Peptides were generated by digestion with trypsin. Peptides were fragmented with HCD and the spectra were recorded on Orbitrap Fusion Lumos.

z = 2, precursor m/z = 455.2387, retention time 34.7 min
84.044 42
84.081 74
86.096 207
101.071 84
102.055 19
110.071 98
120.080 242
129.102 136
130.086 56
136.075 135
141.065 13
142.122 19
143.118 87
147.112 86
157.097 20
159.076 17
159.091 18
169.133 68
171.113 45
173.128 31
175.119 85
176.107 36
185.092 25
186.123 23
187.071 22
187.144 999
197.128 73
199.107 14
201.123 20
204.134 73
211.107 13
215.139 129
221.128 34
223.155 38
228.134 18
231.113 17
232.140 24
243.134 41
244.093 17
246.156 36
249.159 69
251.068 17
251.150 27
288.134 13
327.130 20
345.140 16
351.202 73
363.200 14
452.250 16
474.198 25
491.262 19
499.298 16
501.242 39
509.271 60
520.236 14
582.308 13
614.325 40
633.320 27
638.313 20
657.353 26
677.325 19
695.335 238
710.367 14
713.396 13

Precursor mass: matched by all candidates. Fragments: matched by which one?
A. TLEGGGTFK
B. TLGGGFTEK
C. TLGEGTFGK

It is C, TLGEGTFGK. The number of matched b and y ions is 5 for A, 4 for B and 8 for C.

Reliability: secure, 99%
Annotation: 147.112 y1; 204.134 y2; 351.202 y3; 452.250 y4; 509.271 y5; 638.313 y6; 695.335 y7; 215.139 b2; 129.102 y1-H2O; 130.086 y1-NH3; 186.123 y2-H2O; 491.262 y5-H2O; 677.325 y7-H2O; 197.128 b2-H2O; 187.144 a2; 141.065 internal GT-H2O; 143.118 internal LG-CO; 159.076 internal GT; 171.113 internal LG; 187.071 internal GE; 244.093 internal GEG; 345.140 internal GEGT; 84.044 imm E-H2O; 84.081 imm K-NH3; 86.096 imm L/I; 102.055 imm E; 120.080 imm F